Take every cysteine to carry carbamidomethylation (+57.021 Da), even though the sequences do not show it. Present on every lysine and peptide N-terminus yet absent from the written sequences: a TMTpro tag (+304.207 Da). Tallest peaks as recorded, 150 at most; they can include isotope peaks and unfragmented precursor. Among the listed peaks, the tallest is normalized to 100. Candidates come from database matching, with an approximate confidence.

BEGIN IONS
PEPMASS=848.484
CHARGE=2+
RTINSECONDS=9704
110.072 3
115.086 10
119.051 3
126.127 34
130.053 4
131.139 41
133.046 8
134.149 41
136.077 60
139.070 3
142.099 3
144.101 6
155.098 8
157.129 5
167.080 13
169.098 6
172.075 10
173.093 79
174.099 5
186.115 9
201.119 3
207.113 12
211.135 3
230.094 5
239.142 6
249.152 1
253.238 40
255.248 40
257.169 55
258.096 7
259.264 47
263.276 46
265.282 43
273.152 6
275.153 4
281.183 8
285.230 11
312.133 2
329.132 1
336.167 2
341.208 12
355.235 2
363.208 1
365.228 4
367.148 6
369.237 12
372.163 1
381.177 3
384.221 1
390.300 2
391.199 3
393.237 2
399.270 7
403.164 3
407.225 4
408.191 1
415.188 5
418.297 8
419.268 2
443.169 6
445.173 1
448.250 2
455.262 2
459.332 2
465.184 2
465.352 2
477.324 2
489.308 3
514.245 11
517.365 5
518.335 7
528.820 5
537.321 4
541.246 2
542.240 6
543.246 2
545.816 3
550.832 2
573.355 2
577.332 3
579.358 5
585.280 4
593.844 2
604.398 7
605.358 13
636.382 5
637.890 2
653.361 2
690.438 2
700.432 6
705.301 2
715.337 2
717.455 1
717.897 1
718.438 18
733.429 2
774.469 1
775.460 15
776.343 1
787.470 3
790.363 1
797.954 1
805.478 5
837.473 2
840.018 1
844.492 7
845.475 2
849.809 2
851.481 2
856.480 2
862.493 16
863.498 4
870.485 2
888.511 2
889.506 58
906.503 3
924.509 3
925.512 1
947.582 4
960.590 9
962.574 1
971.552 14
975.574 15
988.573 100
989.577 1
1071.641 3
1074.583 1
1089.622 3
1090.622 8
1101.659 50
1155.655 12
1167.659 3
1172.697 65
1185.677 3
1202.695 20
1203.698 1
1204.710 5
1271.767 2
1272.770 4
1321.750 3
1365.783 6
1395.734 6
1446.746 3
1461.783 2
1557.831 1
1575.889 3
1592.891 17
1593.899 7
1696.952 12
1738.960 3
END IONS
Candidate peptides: {"NVSLGNVLAVAYAT": 0.99}
PTMs: only the fixed ones
Formula: C70[13C]7H127N17[15N]2O23
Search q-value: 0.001
Observed mass: 1694.953 Da
Specificity: one end was not made by the enzyme
Order not fixed by the main ion series: N1-S3, A11-T14
Peak assignments:
m/z 605.36: b3
m/z 718.44: b4
m/z 775.46: b5
m/z 889.51: b6
m/z 988.57: b7
m/z 1101.66: b8
m/z 1172.70: b9
m/z 1271.77: b10
m/z 173.09: y2-H2O
m/z 1074.58: y11-NH3
m/z 700.43: b4-H2O
m/z 971.55: b7-NH3
m/z 355.24: int LAVA
m/z 384.22: int LGNV
m/z 136.08: immonium Y
m/z 126.13: reporter ion
m/z 131.14: reporter ion
m/z 134.15: reporter ion
m/z 989.58: b7 M+1

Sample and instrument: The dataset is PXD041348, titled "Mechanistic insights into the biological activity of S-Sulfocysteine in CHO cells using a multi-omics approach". Species sampled: Cricetulus griseus. Experimental condition: run type: fraction series; strain: CHO-K1 GS; material: cells; extract: tryptic peptides, high pH reversed-phase fraction; fraction: fraction 4. Protein cleavage by trypsin. Note that the instrument was timsTOF Pro.